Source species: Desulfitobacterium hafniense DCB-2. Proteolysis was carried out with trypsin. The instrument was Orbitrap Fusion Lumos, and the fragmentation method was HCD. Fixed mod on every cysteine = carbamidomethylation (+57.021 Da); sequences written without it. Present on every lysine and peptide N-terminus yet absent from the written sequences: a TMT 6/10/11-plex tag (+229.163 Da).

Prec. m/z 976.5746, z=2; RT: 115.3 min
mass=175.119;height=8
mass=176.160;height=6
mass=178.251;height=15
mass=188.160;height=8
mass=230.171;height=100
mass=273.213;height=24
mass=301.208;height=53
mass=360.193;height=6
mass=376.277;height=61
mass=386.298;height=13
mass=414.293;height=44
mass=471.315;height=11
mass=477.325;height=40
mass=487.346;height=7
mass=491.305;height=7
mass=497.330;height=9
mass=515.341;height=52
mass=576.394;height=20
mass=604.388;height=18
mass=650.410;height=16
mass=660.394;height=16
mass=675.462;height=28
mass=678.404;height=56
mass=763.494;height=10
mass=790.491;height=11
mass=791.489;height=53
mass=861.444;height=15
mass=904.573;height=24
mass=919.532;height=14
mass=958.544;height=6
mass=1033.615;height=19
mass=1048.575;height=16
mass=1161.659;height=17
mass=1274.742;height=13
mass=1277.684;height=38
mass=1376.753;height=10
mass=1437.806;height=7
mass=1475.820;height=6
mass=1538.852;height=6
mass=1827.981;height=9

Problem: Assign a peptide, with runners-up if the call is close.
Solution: ALTYLLEEDVVTK
Confidence in the match: 0.99

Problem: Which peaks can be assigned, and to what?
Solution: y1 376.277, y2 477.325, y3 576.394, y4 675.462, y5 790.491, y6 919.532, y7 1048.575, y8 1161.659, y9 1274.742, y10 1437.806, y11 1538.852, b1 301.208, b2 414.293, b3 515.341, b4 678.404, b5 791.489, b6 904.573, b7 1033.615, b9 1277.684, b10 1376.753, b11 1475.820, b3-H2O 497.330, b4-H2O 660.394, a1 273.213, a2 386.298, a3 487.346, a4 650.410, a5 763.494, tag ion 230.171

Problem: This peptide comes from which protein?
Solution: Large ribosomal subunit protein bL17 (rplQ, B8G1Z5), residues 62 to 74.

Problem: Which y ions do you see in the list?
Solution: y1, y2, y3, y4, y5, y6, y7, y8, y9, y10 and y11.

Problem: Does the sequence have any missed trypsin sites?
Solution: No missed cleavages.

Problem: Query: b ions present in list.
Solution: b1, b2, b3, b4, b5, b6, b7, b9, b10 and b11.